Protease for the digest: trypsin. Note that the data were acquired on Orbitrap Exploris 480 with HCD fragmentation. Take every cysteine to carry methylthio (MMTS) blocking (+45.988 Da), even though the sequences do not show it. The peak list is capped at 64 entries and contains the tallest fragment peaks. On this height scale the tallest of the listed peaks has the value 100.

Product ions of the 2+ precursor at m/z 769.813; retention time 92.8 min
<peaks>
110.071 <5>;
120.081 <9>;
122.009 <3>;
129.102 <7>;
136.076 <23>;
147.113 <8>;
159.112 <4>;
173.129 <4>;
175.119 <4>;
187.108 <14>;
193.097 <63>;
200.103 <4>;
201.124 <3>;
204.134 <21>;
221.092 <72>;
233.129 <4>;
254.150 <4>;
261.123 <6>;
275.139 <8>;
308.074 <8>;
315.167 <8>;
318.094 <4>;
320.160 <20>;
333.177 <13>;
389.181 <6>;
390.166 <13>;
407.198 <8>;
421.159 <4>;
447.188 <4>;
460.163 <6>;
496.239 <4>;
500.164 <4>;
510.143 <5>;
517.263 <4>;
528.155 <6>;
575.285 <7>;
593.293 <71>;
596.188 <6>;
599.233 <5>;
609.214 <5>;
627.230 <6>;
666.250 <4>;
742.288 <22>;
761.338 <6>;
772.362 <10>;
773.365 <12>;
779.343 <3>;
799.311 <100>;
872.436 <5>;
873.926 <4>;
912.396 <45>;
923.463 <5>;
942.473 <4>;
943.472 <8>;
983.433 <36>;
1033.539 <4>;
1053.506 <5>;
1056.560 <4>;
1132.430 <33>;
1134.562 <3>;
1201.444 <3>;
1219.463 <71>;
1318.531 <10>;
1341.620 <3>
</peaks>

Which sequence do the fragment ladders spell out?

The precursor's neutral mass is 1537.611 Da, given m/z 769.813 and charge 2+.

y fragments, read from the C-terminus, starting with one water and one proton (19.018):
y1 147.113: +128.095 = K
y2 204.134: +57.021 = G
y3 333.177: +129.043 = E
y4 496.239: +163.062 = Y
y5 593.293: +97.054 = P
y6 742.288: +148.995 = C(+45.99)
y7 799.311: +57.023 = G
y8 912.396: +113.085 = L/I
y9 983.433: +71.037 = A
y10 1132.430: +148.997 = C(+45.99)
y11 1219.463: +87.033 = S
y12 1318.531: +99.068 = V
Taking the last y ion from MH+ leaves 220.09 = perhaps G + Y (order unknown)

Here is the b series, read from the N-terminus and starting from a proton (1.007):
b2 221.092: +220.085 = perhaps G + Y (order unknown)
b3 320.160: +99.068 = V
b? 627.230: +307.070 = a stretch of undetermined residues

Together the steps give {220.085}VSCALGCPYEGK, with each open stretch written as its mass. Any L could be I.

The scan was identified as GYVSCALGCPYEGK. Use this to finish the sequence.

Gap 220.085 -> GY (220.085)
Its calculated mass is 1537.607 Da, and the precursor gives 1537.611.

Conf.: 99%
Fragment assignments: 147.113: y1; 204.134: y2; 333.177: y3; 496.239: y4; 593.293: y5; 742.288: y6; 799.311: y7; 912.396: y8; 983.433: y9; 1132.430: y10; 1219.463: y11; 1318.531: y12; 221.092: b2; 320.160: b3; 627.230: b6; 129.102: y1-18; 187.108: y2-17; 315.167: y3-18; 575.285: y5-18; 1201.444: y11-18; 389.181: b4-18; 609.214: b6-18; 193.097: a2; 599.233: a6; 233.129: int. PY-28; 261.123: int. PY; 308.074: int. SCA; 390.166: int. PYE; 421.159: int. SCAL; 447.188: int. PYEG; 136.076: immonium Y